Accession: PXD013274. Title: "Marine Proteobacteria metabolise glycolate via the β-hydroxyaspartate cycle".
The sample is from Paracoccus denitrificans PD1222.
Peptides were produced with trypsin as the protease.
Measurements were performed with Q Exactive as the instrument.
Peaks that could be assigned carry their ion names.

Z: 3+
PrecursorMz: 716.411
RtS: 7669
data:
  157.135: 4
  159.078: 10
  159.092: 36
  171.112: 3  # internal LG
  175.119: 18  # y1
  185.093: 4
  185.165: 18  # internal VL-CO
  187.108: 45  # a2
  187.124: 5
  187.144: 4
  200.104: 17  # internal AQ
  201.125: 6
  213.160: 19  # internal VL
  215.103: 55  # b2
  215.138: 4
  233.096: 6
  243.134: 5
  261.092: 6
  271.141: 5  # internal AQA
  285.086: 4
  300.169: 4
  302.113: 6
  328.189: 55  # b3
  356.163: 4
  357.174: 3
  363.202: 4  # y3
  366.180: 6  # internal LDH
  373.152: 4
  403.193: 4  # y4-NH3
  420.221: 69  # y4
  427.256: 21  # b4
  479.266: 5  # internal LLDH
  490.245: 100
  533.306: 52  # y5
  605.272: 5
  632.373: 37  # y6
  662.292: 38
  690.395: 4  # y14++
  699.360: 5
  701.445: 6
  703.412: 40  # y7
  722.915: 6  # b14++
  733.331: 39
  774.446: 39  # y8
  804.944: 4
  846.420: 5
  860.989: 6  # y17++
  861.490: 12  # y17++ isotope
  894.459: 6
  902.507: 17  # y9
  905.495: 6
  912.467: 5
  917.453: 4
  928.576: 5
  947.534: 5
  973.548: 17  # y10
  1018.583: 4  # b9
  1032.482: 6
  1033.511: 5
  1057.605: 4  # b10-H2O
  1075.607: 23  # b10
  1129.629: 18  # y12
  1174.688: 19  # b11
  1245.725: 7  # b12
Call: DVLVLLDHLGVAQAAVLGTSR, 99%
Mods: none; Formula: C95H163N27O29; Explained intensity: 64%; Backbone bonds with an ion: 15 of 20; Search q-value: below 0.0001; Protein's organism: Paracoccus denitrificans; Neutral mass: 2146.211 Da
Likely also present: SAIDETVTLWDALAGDPSMR, 3+, precursor 716.68. Ions: b2 159.078, y4 490.245, y5 605.272, y6 662.292, y7 733.331, y8 846.420, y9 917.453, y10 1032.482